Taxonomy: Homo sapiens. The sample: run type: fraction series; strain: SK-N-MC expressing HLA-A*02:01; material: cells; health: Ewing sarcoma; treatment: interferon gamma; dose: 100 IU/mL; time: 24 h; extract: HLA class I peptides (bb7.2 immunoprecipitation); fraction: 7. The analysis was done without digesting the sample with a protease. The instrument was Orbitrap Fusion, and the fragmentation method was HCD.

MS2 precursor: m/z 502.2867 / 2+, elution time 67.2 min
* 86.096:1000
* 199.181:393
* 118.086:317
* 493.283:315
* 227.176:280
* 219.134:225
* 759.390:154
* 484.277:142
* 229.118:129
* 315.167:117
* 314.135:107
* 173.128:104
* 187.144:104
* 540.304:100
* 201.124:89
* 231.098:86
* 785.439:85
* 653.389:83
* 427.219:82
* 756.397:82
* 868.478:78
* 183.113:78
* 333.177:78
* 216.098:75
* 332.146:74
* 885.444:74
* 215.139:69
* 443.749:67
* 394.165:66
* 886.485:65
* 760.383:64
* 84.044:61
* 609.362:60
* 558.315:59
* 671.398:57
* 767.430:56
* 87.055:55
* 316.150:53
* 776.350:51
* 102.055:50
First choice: ILTETINTV (secure)
Modifications: none
Monoisotopic mass: 1002.5597 Da
Precursor mass error: -0.9 ppm
Explained intensity: 81%
Bond coverage: 5 of 8
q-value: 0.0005
Protein match: General vesicular transport factor p115 (USO1, O60763)
Location: 329-337
Protein's organism: Homo sapiens
Measured neutral mass: 1002.559 Da
Peak identities: 118.086 y1, 219.134 y2, 333.177 y3, 227.176 b2, 558.315 b5, 671.398 b6, 785.439 b7, 886.485 b8, 201.124 y2-H2O, 315.167 y3-H2O, 316.150 y3-NH3, 759.390 y7-H2O, 540.304 b5-H2O, 653.389 b6-H2O, 767.430 b7-H2O, 868.478 b8-H2O, 199.181 a2, 493.283 p-H2O++, 187.144 internal-LT-CO, 215.139 internal-LT, 216.098 internal-NT, 231.098 internal-TE, 314.135 internal-TET-H2O, 332.146 internal-TET, 84.044 imm E-H2O, 86.096 imm L/I, 87.055 imm N, 102.055 imm E